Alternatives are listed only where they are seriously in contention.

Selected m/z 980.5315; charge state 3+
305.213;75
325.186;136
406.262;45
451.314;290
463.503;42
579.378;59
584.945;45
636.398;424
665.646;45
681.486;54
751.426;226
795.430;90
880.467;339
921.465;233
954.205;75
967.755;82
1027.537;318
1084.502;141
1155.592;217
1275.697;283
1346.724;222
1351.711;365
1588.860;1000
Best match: [TMTpro]-WERLTVADALEPVQFEDGQK[TMTpro], probability 0.99
PTMs: a TMTpro tag on the N-terminus and a TMTpro tag on K20
Intensity explained: 82%
Bond coverage: 10 of 19
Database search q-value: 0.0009
Neutral mass: 2938.573 Da
Residues the ladder does not order: W1-D8, L10-E11, P12-V13
What each peak is: 305.213 [tag ion] | 325.186 [PVQ internal] | 451.314 [y1] | 579.378 [y2] | 636.398 [y3] | 751.426 [y4] | 880.467 [y5] | 1027.537 [y6] | 1155.592 [y7] | 1275.697 [b8] | 1346.724 [b9] | 1351.711 [y9] | 1588.860 [b11]

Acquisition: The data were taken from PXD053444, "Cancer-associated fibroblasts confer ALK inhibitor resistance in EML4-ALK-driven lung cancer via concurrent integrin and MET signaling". Taxonomy: Homo sapiens. Urea lysis, reduction/alkylation, Lys-C digestion, TMTpro 16-plex labelling, pooling, high-pH reversed-phase fractionation into 24 concatenated fractions; nanoLC C18 120-min gradient, Q Exactive HF-X, top-20 DDA. The sample: run type: fraction series; extract: whole proteome (no phospho-enrichment); tmt channels: vehicle (DMSO) or ALK inhibitor (AL1), monoculture or coculture with fibroblasts, 4 replicates each; fraction: 15.